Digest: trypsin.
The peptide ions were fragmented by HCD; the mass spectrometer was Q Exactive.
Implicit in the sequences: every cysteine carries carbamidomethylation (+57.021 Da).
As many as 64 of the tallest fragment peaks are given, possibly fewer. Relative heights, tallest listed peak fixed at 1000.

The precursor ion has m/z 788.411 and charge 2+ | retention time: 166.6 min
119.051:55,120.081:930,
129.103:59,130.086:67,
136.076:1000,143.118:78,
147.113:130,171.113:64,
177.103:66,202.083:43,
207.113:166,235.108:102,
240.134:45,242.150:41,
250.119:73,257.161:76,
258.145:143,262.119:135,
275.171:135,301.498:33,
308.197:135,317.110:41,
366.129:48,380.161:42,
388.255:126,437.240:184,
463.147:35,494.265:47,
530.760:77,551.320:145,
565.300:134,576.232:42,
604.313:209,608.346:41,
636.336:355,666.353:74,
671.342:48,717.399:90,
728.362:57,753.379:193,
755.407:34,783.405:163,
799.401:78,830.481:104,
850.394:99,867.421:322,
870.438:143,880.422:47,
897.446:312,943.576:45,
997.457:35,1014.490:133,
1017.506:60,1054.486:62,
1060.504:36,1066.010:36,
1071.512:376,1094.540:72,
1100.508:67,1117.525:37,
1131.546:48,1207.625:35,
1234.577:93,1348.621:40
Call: AVDTDMIILPCLSK (good, 85%)
Formula: C68H118N16O22S2; Theoretical neutral mass: 1574.8048 Da; Bond coverage: 6 of 13; Organism: Gallus gallus; Observed mass: 1574.807 Da
Labelled peaks: 129.10 [y1-H2O], 130.09 [y1-NH3], 143.12 [a2], 147.11 [y1], 171.11 [b2], 258.15 [a3], 604.31 [y5], 717.40 [y6], 830.48 [y7], 943.58 [y8]